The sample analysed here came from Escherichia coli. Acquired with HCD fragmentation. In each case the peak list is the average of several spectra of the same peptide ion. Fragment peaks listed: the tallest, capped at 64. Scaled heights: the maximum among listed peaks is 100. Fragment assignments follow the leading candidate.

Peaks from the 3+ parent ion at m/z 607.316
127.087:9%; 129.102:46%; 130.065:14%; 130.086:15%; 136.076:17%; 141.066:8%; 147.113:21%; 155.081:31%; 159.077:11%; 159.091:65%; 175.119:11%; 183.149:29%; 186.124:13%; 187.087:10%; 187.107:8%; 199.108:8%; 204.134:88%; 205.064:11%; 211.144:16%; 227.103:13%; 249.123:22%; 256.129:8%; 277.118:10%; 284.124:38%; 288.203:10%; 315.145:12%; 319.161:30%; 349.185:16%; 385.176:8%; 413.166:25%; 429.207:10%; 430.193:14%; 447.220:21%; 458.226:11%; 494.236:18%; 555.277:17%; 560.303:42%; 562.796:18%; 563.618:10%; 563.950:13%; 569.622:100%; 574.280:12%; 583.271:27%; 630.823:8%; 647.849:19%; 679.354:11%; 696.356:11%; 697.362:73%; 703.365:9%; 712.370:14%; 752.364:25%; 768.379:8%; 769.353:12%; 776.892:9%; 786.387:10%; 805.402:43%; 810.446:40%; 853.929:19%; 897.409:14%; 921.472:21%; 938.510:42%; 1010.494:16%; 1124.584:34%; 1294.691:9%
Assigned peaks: 147.113 y1 +K, 204.134 y2 +G, 319.161 y3 +D, 447.220 y4 +Q, 560.303 y5 +L, 697.362 y6 +H, 349.185 y6^2, 810.446 y7 +I, 938.510 y8 +Q, 1124.584 y9 +W, 562.796 y9^2, 1294.691 y11 +GL, 647.849 y11^2, 712.370 y12^2 +E, 776.892 y13^2 +E, 805.402 y14^2 +G, 853.929 y15^2 +P, 569.622 y15^3, 211.144 b2 +LP, 583.271 b6, 696.356 b7 +L, 1010.494 b9 +WQ, 630.823 b11^2 +IH, 129.102 y1-H2O, 130.086 y1-NH3, 186.124 y2-H2O, 187.107 y2-NH3, 429.207 y4-H2O, 430.193 y4-NH3, 679.354 y6-H2O, 921.472 y8-NH3, 703.365 y12-H2O^2, 768.379 y13-NH3^2, 183.149 a2, 555.277 a6, 127.087 int PG-CO, 155.081 int PG, 284.124 int PGE, 315.145 int WQ, 413.166 int PGEE, 494.236 int HLQD, 159.091 imm(W)
Best match: LPGEEGLWQIHLQDGK
Assignment confidence: 99%
Modifications: none
Share of listed intensity explained: 81%
Backbone bonds with an ion: 15 of 15
From protein: Cytosine deaminase (codA, P25524)
Location: 14-29
Species: Escherichia coli
Residues whose order the peaks leave open: none